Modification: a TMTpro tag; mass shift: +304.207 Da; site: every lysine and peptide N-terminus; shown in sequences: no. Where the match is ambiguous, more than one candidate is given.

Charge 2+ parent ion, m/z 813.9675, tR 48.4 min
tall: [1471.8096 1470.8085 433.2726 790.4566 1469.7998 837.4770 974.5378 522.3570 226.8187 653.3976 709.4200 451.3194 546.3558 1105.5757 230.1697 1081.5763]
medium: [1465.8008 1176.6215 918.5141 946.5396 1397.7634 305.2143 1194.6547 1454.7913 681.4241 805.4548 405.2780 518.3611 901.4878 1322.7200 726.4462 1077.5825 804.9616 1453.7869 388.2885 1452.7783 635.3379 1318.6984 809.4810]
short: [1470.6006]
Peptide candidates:
* QLYQHMAK [0.99]
PTMs: only the fixed ones
Elemental formula: C61[13C]14H121N15[15N]4O18S
Error: -0.3 ppm
Share of listed intensity explained: 60%
Bond coverage: 7 of 7
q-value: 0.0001
Order taken from the database: none
Fragment assignments: 433.2726 b1, 790.4566 y4, 837.4770 b4, 974.5378 b5, 522.3570 y2, 653.3976 y3, 709.4200 b3, 451.3194 y1, 546.3558 b2, 1105.5757 b6, 1081.5763 y6, 1176.6215 b7, 918.5141 y5, 946.5396 a5, 305.2143 whole tag, 1194.6547 y7, 681.4241 a3, 805.4548 p-NH3^2+, 405.2780 a1, 518.3611 a2, 901.4878 y5-NH3, 1077.5825 a6, 804.9616 p-H2O^2+, 809.4810 a4

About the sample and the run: Proteins were digested with trypsin. Instrument for these spectra: Orbitrap Fusion Lumos.